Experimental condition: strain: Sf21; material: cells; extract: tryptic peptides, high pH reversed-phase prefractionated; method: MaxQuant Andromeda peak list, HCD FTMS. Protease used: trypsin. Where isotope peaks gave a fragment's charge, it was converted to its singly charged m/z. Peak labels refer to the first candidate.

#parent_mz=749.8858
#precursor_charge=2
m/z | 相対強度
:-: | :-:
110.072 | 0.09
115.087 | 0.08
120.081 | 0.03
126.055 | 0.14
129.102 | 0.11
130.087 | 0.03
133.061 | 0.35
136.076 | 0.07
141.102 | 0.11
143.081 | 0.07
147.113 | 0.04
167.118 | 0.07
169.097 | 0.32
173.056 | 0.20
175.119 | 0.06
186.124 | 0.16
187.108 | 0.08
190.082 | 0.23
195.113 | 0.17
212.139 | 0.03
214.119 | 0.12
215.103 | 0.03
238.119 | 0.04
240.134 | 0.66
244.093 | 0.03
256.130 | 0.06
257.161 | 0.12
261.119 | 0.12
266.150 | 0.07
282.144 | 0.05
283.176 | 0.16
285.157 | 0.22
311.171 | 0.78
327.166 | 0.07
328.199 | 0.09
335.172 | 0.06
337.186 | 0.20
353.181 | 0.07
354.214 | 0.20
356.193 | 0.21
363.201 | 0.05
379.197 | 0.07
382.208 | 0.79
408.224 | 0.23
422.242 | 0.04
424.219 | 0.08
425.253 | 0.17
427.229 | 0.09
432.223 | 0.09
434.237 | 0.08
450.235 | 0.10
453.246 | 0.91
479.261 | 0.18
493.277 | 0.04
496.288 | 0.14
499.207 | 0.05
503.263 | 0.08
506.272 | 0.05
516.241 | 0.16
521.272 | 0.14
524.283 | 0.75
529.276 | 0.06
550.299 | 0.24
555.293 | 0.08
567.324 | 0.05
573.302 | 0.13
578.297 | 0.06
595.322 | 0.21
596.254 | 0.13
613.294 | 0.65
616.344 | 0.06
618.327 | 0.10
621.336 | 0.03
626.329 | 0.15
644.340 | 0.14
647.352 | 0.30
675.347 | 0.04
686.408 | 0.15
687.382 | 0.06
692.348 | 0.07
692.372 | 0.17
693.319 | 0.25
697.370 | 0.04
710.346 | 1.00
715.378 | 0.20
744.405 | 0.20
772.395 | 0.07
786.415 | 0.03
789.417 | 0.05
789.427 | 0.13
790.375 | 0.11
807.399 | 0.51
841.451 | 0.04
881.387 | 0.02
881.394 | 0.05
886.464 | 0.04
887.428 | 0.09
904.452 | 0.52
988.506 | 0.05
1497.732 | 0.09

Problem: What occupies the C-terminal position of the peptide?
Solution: Asparagine, symbol N.

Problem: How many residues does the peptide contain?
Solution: Its length is 18 residues.

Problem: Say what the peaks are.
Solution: y1+ = 133.061, y2+ = 190.082, y3+ = 261.119, y6+ = 516.241, y7+ = 613.294, y8+ = 710.346, y9+ = 807.399, y10+ = 904.452, b2+ = 143.081, b3+ = 240.134, b4+ = 311.171, b5+ = 382.208, b6+ = 453.246, b7+ = 524.283, b8+ = 595.322, b9+ = 692.372, b10+ = 789.427, y2-NH3+ = 173.056, y3-NH3+ = 244.093, y8-NH3+ = 693.319, y9-NH3+ = 790.375, y10-NH3+ = 887.428, b7-H2O+ = 506.272, a2+ = 115.087, a3+ = 212.139, a4+ = 283.176, a5+ = 354.214, a6+ = 425.253, a7+ = 496.288, a8+ = 567.324, int(AP-CO) = 141.102, int(PP-CO) = 167.118, int(AP) = 169.097, int(PP) = 195.113, int(AAA) = 214.119, int(PSA-H2O) = 238.119, int(PSA) = 256.130, int(APP) = 266.150, int(PPS) = 282.144, int(AAAA) = 285.157, int(PSAA) = 327.166, int(AAPP) = 337.186, int(PPSA) = 353.181, int(APPP) = 363.201, int(PPPS) = 379.197, int(PPSAA) = 424.219, int(PPPSA) = 450.235, int(PPPSAA) = 521.272, int(PPPPPS) = 573.302

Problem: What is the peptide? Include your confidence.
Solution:
* AAPAAAAAPPPPPSAAGN | 0.99

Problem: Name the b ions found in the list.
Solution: b2, b3, b4, b5, b6, b7, b8, b9 and b10.